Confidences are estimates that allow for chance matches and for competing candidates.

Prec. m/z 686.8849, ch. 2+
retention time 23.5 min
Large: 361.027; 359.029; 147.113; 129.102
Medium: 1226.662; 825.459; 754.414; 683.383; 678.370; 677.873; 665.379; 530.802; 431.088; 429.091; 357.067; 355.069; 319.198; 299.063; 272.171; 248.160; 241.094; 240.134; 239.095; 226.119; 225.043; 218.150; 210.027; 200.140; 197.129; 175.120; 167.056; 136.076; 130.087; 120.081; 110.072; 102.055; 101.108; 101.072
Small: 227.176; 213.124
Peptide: [+43.0058]-LREAGIAATQTAK
Estimated confidence: 0.65
Other candidates: anything else (prob. 0.35)
Measured neutral mass: 1371.755 Da
Peak identities: {"129.102": "a1", "147.113": "y1", "130.087": "y1-NH3", "678.370": "precursor-NH3^2", "665.379": "b6-H2O", "218.150": "y2", "101.072": "imm Q", "683.383": "b6", "825.459": "b8", "319.198": "y3", "677.873": "precursor-H2O^2", "101.108": "imm K", "200.140": "y2-H2O", "102.055": "imm E", "1226.662": "b12"}

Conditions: The biological source of the sample is Mus musculus. Sample details: strain: RAW264.7; material: macrophage cell line whole-cell lysate; time: 20 minutes; extract: anti-Gpr54 immunoprecipitation, on-bead tryptic digest. The digest was prepared with trypsin. Recorded with HCD fragmentation (instrument: Q Exactive).